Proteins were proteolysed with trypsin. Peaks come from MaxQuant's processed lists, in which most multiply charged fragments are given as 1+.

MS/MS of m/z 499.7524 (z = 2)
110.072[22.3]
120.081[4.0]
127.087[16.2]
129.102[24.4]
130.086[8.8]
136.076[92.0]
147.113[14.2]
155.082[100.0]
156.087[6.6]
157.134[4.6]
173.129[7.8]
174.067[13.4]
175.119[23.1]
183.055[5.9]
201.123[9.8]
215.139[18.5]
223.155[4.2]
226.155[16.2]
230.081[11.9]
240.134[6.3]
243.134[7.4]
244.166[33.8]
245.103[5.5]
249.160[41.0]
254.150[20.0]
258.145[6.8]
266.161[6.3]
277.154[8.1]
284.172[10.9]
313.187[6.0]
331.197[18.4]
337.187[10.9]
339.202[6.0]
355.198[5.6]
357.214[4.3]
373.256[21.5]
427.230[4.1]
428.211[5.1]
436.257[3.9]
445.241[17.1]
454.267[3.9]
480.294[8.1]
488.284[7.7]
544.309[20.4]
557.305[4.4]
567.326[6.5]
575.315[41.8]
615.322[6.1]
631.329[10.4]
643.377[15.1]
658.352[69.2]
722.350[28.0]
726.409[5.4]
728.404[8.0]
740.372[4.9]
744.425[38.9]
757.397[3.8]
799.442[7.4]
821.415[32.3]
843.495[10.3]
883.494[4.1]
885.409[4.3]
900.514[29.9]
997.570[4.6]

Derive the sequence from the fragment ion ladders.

The precursor ion at m/z 499.7524 carries charge 2+, so its neutral mass is 997.490 Da.

The y ions, taken from the C-terminus, build up from water plus a proton (19.018):
y1 175.119: +156.101 = R
y3 373.256: +198.137 = possibly V + V
y4 488.284: +115.028 = D
y5 575.315: +87.031 = S
y6 722.350: +147.035 = M(+15.99)
y7 885.409: +163.059 = Y
Last y ion to MH+: 113.09 = L/I

So far the sequence reads LYM[Oxidation]SD(198.137 Da)R, with masses in place of the unread parts. L is written for L/I.

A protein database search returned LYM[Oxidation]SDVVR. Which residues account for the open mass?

VV weighs 198.137, for the gap of 198.137.
The peptide's calculated mass is 997.490 Da.

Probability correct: 99%
Explained peaks: 136.076: Y immonium, 175.119: y1, 249.160: a2, 277.154: b2, 373.256: y3, 488.284: y4, 557.305: y5-H2O, 575.315: y5, 658.352: y6-CH4SO, 722.350: y6, 821.415: y7-CH4SO, 885.409: y7